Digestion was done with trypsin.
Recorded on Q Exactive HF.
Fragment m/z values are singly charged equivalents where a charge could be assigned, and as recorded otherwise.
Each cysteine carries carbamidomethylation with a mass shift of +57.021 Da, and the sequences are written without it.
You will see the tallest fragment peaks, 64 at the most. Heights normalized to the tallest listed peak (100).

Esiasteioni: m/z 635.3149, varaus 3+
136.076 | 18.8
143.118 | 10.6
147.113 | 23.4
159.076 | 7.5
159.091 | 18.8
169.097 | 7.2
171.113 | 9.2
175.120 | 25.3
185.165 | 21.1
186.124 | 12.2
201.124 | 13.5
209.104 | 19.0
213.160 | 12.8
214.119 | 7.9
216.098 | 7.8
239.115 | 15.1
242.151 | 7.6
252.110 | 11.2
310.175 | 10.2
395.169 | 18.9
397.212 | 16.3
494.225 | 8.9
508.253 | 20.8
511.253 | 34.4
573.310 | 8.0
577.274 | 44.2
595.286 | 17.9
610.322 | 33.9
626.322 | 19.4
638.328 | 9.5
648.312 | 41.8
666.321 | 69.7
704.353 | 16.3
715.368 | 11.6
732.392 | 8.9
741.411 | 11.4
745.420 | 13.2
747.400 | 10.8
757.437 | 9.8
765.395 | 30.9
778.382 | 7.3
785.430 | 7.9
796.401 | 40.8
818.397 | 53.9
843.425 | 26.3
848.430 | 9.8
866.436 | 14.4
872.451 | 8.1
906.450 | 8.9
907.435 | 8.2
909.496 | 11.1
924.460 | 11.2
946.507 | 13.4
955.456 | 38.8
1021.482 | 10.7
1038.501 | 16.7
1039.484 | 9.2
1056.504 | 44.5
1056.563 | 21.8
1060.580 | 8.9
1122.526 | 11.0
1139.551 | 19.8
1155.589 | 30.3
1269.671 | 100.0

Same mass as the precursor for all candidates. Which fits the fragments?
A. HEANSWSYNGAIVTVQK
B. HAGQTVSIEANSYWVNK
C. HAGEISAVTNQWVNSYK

HAGEISAVTNQWVNSYK, labeled C. Matching the b and y ions to the spectrum gives 1 for A, 4 for B and 17 for C.

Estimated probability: 99%
Fragment ions: 147.113 (y1), 310.175 (y2), 397.212 (y3), 511.253 (y4), 610.322 (y5), 796.401 (y6), 924.460 (y7), 1038.501 (y8), 1139.551 (y9), 848.430 (y15^2+), 209.104 (b2), 395.169 (b4), 508.253 (b5), 595.286 (b6), 666.321 (b7), 765.395 (b8), 866.436 (b9), 494.225 (y4-NH3), 906.450 (y7-H2O), 907.435 (y7-NH3), 1021.482 (y8-NH3), 1122.526 (y9-NH3), 577.274 (b6-H2O), 648.312 (b7-H2O), 638.328 (a7), 143.118 (internal AV-CO), 159.076 (internal SA), 171.113 (internal AV), 186.124 (internal VN-CO), 201.124 (internal IS), 214.119 (internal VN), 216.098 (internal TN), 136.076 (Imm-Y), 159.091 (Imm-W)